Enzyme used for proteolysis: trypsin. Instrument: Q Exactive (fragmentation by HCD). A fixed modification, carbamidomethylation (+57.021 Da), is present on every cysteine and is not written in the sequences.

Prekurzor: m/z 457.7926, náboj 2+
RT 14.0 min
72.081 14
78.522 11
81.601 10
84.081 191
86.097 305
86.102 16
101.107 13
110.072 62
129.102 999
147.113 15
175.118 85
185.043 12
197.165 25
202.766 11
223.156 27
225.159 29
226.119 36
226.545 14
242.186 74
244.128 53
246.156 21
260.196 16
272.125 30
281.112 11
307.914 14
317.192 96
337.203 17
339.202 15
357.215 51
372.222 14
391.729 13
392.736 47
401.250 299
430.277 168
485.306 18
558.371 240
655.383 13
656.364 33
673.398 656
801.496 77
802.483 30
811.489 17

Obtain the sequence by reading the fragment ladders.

Given a precursor m/z of 457.7926 and a charge of 2+, the neutral mass equals 913.571 Da.

y ions in order from the C-terminus, measured from water plus a proton (19.018):
y1 175.118: +156.100 = R
y2 246.156: +71.038 = A
y3 317.192: +71.036 = A
y4 430.277: +113.085 = L/I
y5 558.371: +128.094 = K
y6 673.398: +115.027 = D
y7 801.496: +128.098 = K
End of the y ladder to MH+: 113.08 = L/I

b series, read from the N-terminus, starting from a proton (1.007):
b2 242.186: +241.179 = tentatively K + L/I, order unknown
b3 357.215: +115.029 = D
b4 485.306: +128.091 = K

For the matched peptide, IKDKLAAR, the calculated mass is 913.571 Da. The steps do not tell L from I, so the letters chosen there are not shown by the ladders.

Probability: 0.99
Labelled peaks: y1 (175.118) | y2 (246.156) | y3 (317.192) | y4 (430.277) | y5 (558.371) | y6 (673.398) | y6²⁺ (337.203) | y7 (801.496) | y7²⁺ (401.250) | b2 (242.186) | b3 (357.215) | b4 (485.306) | y6-H2O (655.383) | y7-NH3²⁺ (392.736) | b2-NH3 (225.159) | b3-H2O (339.202) | KD internal (244.128) | KDK internal (372.222) | imm(K-NH3) (84.081) | imm(L/I) (86.097) | imm(K) (101.107)